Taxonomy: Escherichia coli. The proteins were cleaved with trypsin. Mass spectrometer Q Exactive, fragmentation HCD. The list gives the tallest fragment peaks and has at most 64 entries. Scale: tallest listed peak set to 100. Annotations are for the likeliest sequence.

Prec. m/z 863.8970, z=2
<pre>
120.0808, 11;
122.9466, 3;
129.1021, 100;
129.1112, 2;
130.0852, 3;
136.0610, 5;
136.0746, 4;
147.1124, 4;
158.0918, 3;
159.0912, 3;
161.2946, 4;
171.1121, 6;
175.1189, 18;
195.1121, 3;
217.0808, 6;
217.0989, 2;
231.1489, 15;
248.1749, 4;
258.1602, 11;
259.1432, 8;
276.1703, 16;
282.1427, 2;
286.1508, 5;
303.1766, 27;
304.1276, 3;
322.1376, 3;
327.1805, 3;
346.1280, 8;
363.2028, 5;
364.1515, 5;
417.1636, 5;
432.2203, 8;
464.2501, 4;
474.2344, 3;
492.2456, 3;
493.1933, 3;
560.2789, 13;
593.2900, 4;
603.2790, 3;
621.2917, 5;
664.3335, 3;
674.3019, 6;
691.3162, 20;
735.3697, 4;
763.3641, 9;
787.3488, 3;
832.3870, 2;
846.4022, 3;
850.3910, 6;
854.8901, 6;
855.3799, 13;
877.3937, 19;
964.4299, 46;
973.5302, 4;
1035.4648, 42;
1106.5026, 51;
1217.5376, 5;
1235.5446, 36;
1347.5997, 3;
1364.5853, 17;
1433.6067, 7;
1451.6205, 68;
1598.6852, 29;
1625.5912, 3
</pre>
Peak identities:
y1 +R	175.12
y2 +Q	303.18
y3 +E	432.22
y4 +Q	560.28
y5 +M	691.32
y6 +W	877.39
y7 +S	964.43
y8 +A	1035.46
y9 +A	1106.50
y10 +E	1235.54
y11 +E	1364.59
y12 +S	1451.62
y13 +F	1598.69
b2 +KF	276.17
b3 +S	363.20
b4 +E	492.25
b5 +E	621.29
b7 +AA	763.36
b8 +S	850.39
y1-NH3	158.09
y2-NH3	286.15
y10-H2O	1217.54
y12-H2O	1433.61
b2-H2O	258.16
b2-NH3	259.14
b4-H2O	474.23
b5-H2O	603.28
b8-H2O	832.39
a2	248.17
a4	464.25
a5	593.29
a7	735.37
precursor-H2O^2+	854.89
precursor-NH3^2+	855.38
int SE	217.08
int FSE	364.15
int SEEA	417.16
int FSEE	493.19
immonium F	120.08
immonium W	159.09
Top candidate: KFSEEAASWMQEQR
Certainty: very high, 99%
Lower-ranked matches: nothing close
Modifications: none; Theoretical neutral mass: 1725.7781 Da; Mass error: +0.8 ppm; Intensity explained: 74%; Bond coverage: 13 of 13; Source protein: Chaperone SurA (surA, P0ABZ8); Position in protein: 405-418; Neutral mass: 1725.779 Da; Residues the ladder does not order: none